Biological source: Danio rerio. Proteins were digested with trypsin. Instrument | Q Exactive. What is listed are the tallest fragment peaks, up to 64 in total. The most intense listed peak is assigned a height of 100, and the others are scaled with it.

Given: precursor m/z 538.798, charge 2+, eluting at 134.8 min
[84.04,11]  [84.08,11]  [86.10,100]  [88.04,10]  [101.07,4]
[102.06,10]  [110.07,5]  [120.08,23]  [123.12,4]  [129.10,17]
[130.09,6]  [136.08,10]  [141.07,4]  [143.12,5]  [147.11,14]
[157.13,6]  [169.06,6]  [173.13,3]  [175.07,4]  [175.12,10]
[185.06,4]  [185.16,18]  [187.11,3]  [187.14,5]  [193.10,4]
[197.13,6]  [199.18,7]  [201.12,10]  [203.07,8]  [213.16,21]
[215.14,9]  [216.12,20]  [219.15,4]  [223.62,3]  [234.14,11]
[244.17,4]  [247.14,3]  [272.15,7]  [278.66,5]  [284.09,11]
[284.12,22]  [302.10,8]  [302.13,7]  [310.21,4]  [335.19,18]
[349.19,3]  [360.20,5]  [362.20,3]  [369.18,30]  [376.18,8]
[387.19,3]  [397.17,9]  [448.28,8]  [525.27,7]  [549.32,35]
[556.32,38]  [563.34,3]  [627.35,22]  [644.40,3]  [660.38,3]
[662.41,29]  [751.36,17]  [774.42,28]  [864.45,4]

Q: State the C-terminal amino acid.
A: Lysine [K].

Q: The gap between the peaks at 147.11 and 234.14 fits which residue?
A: The difference is 87.03, which corresponds to serine (S), residue mass 87.03.

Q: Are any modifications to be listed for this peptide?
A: Nope.

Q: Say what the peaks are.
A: 147.11 y1 +K, 234.14 y2 +S, 335.19 y3 +T, 448.28 y4 +L, 549.32 y5 +T, 662.41 y6 +I, 302.10 b3 +EGD, 129.10 y1-H2O, 130.09 y1-NH3, 644.40 y6-H2O, 169.06 b2-H2O, 284.09 b3-H2O, 397.17 b4-H2O, 102.06 a1, 84.04 imm. E-H2O, 84.08 imm. K-NH3, 86.10 imm. L/I, 88.04 imm. D

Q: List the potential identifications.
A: EGDIITLTSK, 0.90

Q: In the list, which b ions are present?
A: b3.

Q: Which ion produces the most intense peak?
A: The ion at m/z 86.10 is imm. L/I, corresponding to the immonium ion of leucine or isoleucine.

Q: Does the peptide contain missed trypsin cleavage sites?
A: No missed cleavages.